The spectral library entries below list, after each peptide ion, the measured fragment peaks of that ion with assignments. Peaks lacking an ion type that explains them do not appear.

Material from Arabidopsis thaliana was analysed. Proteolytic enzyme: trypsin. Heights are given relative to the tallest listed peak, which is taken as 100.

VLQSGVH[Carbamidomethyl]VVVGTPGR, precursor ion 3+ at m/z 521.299
175.12|5 "y1"
185.16|61 "a2"
213.16|19 "b2"
242.15|6 "internal LQ"
294.15|4 "internal VH[Carbamidomethyl]"
312.16|5 "y3-17"
329.19|10 "y3"
341.22|6 "b3"
438.21|9 "internal SGVH[Carbamidomethyl]"
487.26|21 "y5"
489.78|21 "y9^2"
539.31|4 "y10^2"
567.82|17 "y11^2"
586.33|30 "y6"
602.33|5 "y12-18^2"
611.34|73 "y12^2"
657.36|4 "b13-17^2"
666.36|34 "y13-18^2"
666.86|100 "y13-17^2"
675.37|72 "y13^2"
685.40|36 "y7"
731.91|26 "y14^2"
784.46|23 "y8"
978.55|14 "y9"
Probability: 90%

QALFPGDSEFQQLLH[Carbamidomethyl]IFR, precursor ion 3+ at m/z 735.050
155.08|9 "internal PG"
172.11|13 "a2"
175.12|15 "y1"
182.09|11 "b2-18"
183.08|3 "b2-17"
200.10|21 "b2"
270.11|11 "internal PGD"
295.18|12 "b3-18"
296.16|9 "b3-17"
308.17|3 "internal LH[Carbamidomethyl]"
313.19|31 "b3"
315.18|4 "y4^2"
322.19|17 "y2"
357.14|4 "internal PGDS"
435.27|17 "y3"
442.24|9 "b4-18"
486.18|7 "internal PGDSE"
629.35|30 "y4"
633.25|4 "internal PGDSEF"
711.34|3 "b7-18"
729.04|12 "precursor-18^3"
729.38|26 "precursor-17^3"
737.89|8 "y11^2"
742.43|19 "y5"
795.41|7 "y12^2"
815.40|3 "y13-17^2"
823.92|11 "y13^2"
824.42|15 "y13^2 M+1"
855.52|13 "y6"
863.44|6 "y14-18^2"
863.94|11 "y14-17^2"
872.44|81 "y14^2"
872.94|100 "y14^2 M+1"
927.42|4 "b9-18"
945.98|15 "y15^2"
946.48|19 "y15^2 M+1"
983.57|17 "y7"
1094.61|5 "y8-17"
1111.63|12 "y8"
1258.70|10 "y9"
1259.70|11 "y9 M+1"
1387.75|4 "y10"
1474.78|3 "y11"
Probability: 90%